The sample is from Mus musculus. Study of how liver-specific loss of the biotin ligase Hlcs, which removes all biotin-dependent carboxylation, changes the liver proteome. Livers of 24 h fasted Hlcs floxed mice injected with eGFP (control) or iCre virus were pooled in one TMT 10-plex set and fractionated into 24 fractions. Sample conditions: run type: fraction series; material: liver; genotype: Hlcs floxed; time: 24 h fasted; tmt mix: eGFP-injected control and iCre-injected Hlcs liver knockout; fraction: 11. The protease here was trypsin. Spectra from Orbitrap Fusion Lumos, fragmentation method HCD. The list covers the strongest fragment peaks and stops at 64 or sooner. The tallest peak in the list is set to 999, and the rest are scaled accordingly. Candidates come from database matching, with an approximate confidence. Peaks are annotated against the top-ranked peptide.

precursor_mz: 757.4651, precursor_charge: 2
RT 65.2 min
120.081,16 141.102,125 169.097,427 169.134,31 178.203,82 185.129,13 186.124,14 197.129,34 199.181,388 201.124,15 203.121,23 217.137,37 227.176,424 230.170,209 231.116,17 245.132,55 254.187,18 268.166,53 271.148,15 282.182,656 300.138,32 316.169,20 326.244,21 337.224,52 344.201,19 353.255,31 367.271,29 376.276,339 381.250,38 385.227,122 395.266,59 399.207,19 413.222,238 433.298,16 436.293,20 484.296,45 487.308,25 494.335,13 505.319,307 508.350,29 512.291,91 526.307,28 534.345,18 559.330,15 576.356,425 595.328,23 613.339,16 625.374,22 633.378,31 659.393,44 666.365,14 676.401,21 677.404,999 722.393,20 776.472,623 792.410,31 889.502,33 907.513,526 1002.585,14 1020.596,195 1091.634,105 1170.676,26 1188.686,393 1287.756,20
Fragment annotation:
mz,ion
376.276,y1
505.319,y2
576.356,y3
677.404,y4
776.472,y5
907.513,y6
1020.596,y7
1091.634,y8
1188.686,y9
1287.756,y10
227.176,b2
326.244,b3
494.335,b5
487.308,y2-H2O
559.330,y3-NH3
659.393,y4-H2O
889.502,y6-H2O
1002.585,y7-H2O
1170.676,y9-H2O
199.181,a2
141.102,internal PA-CO
169.097,internal PA
169.134,internal VP-CO
185.129,internal AL
197.129,internal VP
201.124,internal VT
203.121,internal MV-CO
217.137,internal LM-CO
231.116,internal MV
245.132,internal LM
268.166,internal VPA
282.182,internal PAL
316.169,internal ALM
344.201,internal LMV
381.250,internal LVPA
413.222,internal PALM
512.291,internal PALMV
613.339,internal PALMVT
230.170,cleaved tag
Proposed peptides: {"ILVPALMVTAEK[TMT6plex]": "99%"}
Modifications: a TMT 6/10/11-plex tag on K12
Theoretical neutral mass: 1512.9152 Da
Mass error: +0.3 ppm
Explained intensity: 90%
Cleavages seen: 10 of 11
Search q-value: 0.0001
Order not shown by the fragments: none